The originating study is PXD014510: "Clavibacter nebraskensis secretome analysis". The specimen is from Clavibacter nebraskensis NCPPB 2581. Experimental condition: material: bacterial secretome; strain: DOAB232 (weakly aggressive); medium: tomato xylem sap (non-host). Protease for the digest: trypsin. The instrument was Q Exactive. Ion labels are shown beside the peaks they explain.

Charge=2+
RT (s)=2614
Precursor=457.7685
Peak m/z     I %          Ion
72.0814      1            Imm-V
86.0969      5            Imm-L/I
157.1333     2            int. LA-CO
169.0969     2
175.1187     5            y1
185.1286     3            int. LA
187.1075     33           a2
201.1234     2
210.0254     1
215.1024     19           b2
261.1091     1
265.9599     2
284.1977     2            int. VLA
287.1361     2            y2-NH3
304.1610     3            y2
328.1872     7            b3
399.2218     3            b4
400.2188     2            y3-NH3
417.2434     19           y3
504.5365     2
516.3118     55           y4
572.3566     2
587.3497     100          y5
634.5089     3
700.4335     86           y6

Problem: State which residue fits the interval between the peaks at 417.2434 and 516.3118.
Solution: The match is valine (V): gap 99.0684, residue mass 99.0684.

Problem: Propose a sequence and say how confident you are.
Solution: DVLAVIER
Chance of being right: 99%

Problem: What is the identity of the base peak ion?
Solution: The identity of the m/z 587.3497 peak is y5: the last 5 residues (AVIER), charge 1+.

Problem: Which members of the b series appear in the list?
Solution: b2, b3 and b4.